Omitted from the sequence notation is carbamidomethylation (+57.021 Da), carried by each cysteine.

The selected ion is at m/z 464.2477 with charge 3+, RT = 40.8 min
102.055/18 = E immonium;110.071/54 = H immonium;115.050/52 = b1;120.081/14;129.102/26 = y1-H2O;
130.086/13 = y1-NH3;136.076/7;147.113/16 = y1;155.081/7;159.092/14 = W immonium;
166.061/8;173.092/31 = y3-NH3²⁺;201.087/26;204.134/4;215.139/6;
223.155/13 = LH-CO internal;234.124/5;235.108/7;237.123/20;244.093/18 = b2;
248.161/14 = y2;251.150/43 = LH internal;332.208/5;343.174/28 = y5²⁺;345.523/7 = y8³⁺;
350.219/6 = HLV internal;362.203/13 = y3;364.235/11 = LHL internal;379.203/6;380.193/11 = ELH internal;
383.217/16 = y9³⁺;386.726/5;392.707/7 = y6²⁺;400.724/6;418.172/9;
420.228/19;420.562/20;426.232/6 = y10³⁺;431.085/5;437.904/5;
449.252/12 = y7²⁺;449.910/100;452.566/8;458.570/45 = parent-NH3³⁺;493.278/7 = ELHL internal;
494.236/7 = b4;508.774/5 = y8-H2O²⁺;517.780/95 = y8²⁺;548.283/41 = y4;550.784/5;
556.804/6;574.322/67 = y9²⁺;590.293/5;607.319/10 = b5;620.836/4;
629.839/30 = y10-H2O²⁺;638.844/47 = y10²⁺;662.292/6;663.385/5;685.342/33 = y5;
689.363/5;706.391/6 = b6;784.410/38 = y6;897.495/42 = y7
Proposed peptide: [Carbamyl]-AELHLVHWNTK
Confidence: 99%
Modifications: carbamylation on the N-terminus
Chemical formula: C63H95N19O17
Calculated mass: 1389.7153 Da
Mass error: +4.3 ppm
Bond coverage: 10 of 10
Organism: Homo sapiens
Observed mass: 1389.721 Da

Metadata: The sample analysed here came from Homo sapiens. Experimental condition: clinical group: histologically normal; time: adult; material: lung; extract: basic reversed-phase peptide fractionation; method: basic reversed-phase fractionation, LTQ Orbitrap Velos; fraction: 18. How were the ions fragmented? By HCD.